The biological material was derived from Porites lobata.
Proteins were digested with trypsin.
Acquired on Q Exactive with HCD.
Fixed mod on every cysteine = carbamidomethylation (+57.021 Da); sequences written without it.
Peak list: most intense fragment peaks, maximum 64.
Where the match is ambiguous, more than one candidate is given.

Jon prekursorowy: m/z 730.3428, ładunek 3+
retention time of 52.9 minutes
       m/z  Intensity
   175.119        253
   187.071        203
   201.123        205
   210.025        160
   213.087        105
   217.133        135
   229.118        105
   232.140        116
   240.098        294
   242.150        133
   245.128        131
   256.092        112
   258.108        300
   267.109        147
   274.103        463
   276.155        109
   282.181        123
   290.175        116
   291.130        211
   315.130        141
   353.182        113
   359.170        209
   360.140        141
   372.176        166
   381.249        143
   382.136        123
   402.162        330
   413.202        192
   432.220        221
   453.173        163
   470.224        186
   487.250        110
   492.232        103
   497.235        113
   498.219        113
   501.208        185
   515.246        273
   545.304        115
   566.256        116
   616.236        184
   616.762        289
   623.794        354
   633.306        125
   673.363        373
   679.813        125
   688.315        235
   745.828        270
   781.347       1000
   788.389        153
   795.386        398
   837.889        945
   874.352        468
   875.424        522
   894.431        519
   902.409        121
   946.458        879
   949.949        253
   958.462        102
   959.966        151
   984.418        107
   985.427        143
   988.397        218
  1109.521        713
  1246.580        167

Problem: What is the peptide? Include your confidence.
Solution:
#1 SGEQLIADEHYASDQIQER (prob. 0.99)

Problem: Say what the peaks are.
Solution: y1 at 175.119, int(GE) at 187.071, int(EQ-H2O) at 240.098, int(QL) at 242.150, b3-H2O at 256.092, int(EQ) at 258.108, int(EH) at 267.109, b3 at 274.103, int(GEQ) at 315.130, int(DEH) at 382.136, b4 at 402.162, y3 at 432.220, int(ADEH) at 453.173, a5 at 487.250, b5-H2O at 497.235, b5-NH3 at 498.219, int(EHYA) at 501.208, b5 at 515.246, y4 at 545.304, y10^2+ at 623.794, y5 at 673.363, y11^2+ at 688.315, y12^2+ at 745.828, y13^2+ at 781.347, y6 at 788.389, y14^2+ at 837.889, y7 at 875.424, y15^2+ at 894.431, y8 at 946.458, y16-NH3^2+ at 949.949, y16^2+ at 958.462, y9 at 1109.521, y10 at 1246.580

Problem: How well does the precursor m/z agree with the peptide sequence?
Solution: The calculated value is m/z 730.3417, and the resulting error is +1.5 ppm.

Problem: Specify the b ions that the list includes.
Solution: b3, b4 and b5.